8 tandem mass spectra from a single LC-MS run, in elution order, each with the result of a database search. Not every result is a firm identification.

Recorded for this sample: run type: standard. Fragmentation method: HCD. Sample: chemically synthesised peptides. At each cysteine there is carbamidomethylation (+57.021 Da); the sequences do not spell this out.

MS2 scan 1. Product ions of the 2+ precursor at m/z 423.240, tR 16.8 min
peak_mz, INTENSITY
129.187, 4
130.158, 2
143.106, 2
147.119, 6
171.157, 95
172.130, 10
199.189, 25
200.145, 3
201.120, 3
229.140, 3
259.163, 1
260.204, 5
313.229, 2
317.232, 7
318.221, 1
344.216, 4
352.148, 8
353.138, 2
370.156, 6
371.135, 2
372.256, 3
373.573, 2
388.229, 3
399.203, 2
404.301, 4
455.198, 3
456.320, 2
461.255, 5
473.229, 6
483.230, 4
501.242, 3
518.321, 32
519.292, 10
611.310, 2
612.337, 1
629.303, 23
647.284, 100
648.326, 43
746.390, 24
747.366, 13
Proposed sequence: VVEGGSGLK (low)
Fragment annotation:
746.390  y8+

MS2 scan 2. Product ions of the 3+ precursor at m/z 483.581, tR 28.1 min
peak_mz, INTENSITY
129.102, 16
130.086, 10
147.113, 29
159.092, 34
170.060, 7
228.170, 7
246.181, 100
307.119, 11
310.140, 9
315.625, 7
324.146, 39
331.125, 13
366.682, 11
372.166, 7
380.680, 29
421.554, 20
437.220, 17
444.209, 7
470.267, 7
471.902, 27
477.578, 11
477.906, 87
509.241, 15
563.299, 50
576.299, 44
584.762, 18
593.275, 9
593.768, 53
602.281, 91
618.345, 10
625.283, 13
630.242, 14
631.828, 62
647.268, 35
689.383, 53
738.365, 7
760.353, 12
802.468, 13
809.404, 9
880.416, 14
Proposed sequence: WHGEHLLTNDVK (very high)
Monoisotopic mass: 1447.7208 Da
Fragment annotation:
129.102  y1-H2O+
130.086  y1-NH3+
147.113  y1+
159.092  W immonium
228.170  y2-H2O+
246.181  y2+
324.146  b2+
331.125  int. TND
380.680  b6++
421.554  y11+++
437.220  b7++
444.209  int. LTND
470.267  y8++
477.578  precursor-H2O+++
477.906  precursor-NH3+++
563.299  y10++
576.299  y5+
593.275  b10-H2O++
593.768  b10-NH3++
602.281  b10++
631.828  y11++
647.268  b5+
689.383  y6+
760.353  b6+
802.468  y7+

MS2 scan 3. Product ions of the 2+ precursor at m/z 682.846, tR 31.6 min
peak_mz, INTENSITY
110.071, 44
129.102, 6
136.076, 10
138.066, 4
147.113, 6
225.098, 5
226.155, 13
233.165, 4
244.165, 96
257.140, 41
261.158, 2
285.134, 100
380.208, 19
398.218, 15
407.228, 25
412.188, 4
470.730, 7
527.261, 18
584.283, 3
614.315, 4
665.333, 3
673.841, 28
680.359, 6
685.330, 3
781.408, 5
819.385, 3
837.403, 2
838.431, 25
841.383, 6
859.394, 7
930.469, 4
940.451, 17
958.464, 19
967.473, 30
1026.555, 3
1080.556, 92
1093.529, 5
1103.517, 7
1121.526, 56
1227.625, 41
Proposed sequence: HFLEGTSSVYPK (very high)
Monoisotopic mass: 1363.6772 Da
Fragment annotation:
110.071  H immonium
129.102  y1-H2O+
136.076  Y immonium
147.113  y1+
226.155  y2-H2O+
233.165  int. FL-CO
244.165  y2+
257.140  a2+
261.158  int. FL
285.134  b2+
380.208  b3-H2O+
398.218  b3+
407.228  y3+
470.730  b9-H2O++
527.261  b4+
584.283  b5+
614.315  y11++
673.841  precursor-H2O++
680.359  y6+
685.330  b6+
781.408  y7+
838.431  y8+
841.383  b8-H2O+
859.394  b8+
930.469  a9+
940.451  b9-H2O+
958.464  b9+
967.473  y9+
1080.556  y10+
1093.529  a10+
1103.517  b10-H2O+
1121.526  b10+
1227.625  y11+

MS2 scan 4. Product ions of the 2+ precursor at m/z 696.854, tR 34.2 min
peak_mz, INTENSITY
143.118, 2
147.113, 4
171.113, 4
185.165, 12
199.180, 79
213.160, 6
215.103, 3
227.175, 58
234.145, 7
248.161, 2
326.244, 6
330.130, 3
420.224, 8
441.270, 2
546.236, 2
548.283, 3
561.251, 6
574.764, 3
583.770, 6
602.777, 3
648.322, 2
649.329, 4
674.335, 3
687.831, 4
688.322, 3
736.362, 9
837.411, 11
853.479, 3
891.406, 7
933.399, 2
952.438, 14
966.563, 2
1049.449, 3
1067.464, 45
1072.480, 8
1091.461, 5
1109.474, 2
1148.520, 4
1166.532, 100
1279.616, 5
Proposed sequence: IIVDDTSTQWSK (very high)
Monoisotopic mass: 1391.6933 Da
Fragment annotation:
147.113  y1+
185.165  int. IV-CO
199.180  a2+
213.160  int. IV
215.103  int. VD
227.175  b2+
234.145  y2+
326.244  b3+
330.130  int. VDD
420.224  y3+
441.270  b4+
548.283  y4+
574.764  y10-H2O++
583.770  y10++
649.329  y5+
736.362  y6+
837.411  y7+
952.438  y8+
1049.449  y9-H2O+
1067.464  y9+
1148.520  y10-H2O+
1166.532  y10+
1279.616  y11+

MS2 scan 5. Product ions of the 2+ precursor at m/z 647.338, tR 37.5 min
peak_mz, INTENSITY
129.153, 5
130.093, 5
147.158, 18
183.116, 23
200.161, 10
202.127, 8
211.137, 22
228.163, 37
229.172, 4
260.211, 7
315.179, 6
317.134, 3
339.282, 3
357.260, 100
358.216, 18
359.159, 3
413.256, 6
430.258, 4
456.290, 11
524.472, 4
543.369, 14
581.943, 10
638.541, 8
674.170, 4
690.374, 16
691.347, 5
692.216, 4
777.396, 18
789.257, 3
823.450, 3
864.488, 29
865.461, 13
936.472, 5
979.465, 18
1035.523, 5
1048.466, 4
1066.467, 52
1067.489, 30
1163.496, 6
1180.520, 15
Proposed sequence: INSDSSFSVPIK (low)
Fragment annotation:
864.488  y8+

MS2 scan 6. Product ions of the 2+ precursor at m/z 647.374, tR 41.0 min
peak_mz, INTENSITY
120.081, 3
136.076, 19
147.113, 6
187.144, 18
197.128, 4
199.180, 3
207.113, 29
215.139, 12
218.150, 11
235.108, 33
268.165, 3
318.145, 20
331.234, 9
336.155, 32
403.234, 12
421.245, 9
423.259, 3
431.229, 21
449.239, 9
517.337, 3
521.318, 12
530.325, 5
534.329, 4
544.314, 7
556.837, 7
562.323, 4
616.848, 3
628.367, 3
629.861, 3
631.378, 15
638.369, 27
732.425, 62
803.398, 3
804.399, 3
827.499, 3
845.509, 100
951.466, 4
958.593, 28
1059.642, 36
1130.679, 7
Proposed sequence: YATILTNSVIAK (very high)
Monoisotopic mass: 1292.7340 Da
Fragment annotation:
136.076  Y immonium
147.113  y1+
187.144  int. TI-CO
197.128  int. TI-H2O
207.113  a2+
215.139  int. TI
218.150  y2+
235.108  b2+
318.145  b3-H2O+
331.234  y3+
336.155  b3+
421.245  a4+
423.259  y8++
431.229  b4-H2O+
449.239  b4+
517.337  y5+
521.318  y10-H2O++
530.325  y10++
534.329  a5+
544.314  b5-H2O+
556.837  y11-H2O++
562.323  b5+
631.378  y6+
638.369  precursor-H2O++
732.425  y7+
827.499  y8-H2O+
845.509  y8+
958.593  y9+
1059.642  y10+
1130.679  y11+

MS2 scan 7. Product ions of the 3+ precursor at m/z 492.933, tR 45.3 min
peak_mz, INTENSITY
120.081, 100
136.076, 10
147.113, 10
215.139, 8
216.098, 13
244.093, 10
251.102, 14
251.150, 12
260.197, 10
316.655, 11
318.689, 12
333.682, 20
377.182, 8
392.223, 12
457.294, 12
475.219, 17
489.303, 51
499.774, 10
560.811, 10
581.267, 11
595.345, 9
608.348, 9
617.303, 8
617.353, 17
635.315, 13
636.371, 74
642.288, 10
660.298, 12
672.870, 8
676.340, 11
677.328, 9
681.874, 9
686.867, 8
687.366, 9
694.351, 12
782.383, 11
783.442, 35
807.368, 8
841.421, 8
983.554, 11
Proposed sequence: NELHSIFFTQIK (very high)
Monoisotopic mass: 1475.7773 Da
Fragment annotation:
120.081  F immonium
147.113  y1+
216.098  a2+
244.093  b2+
251.150  int. LH
260.197  y2+
318.689  y5++
377.182  int. FTQ
392.223  y6++
489.303  y4+
560.811  y9++
581.267  b5+
608.348  y10-H2O++
617.353  y10++
636.371  y5+
672.870  y11-H2O++
676.340  b6-H2O+
677.328  b6-NH3+
681.874  y11++
694.351  b6+
783.442  y6+
841.421  b7+
983.554  y8+

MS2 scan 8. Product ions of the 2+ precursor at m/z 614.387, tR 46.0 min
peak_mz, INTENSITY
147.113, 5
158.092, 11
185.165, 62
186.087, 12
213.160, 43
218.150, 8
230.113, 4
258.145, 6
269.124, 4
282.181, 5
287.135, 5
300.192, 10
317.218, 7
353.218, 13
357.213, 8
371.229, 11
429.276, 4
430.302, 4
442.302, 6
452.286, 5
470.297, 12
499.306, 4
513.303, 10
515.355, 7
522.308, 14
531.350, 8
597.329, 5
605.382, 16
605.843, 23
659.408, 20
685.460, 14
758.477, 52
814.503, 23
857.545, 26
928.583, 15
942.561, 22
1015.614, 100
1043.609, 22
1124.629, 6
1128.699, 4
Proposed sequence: VLSAVVQTLVAK (very high)
Monoisotopic mass: 1226.7598 Da
Fragment annotation:
147.113  y1+
185.165  a2+
213.160  b2+
218.150  y2+
230.113  int. QT
258.145  int. SAV
282.181  b3-H2O+
300.192  b3+
317.218  y3+
353.218  b4-H2O+
357.213  int. SAVV
371.229  b4+
429.276  y8++
430.302  y4+
442.302  a5+
452.286  b5-H2O+
470.297  b5+
499.306  y10-H2O++
531.350  y5+
605.382  precursor-H2O++
659.408  y6+
758.477  y7+
857.545  y8+
928.583  y9+
1015.614  y10+
1128.699  y11+
Likely interfering peptide: NATQEAVAALLK (2+, m/z 614.85): b2+ 186.087, b3+ 287.135, y5+ 515.355, y7+ 685.460, y8+ 814.503, y9+ 942.561, y10+ 1043.609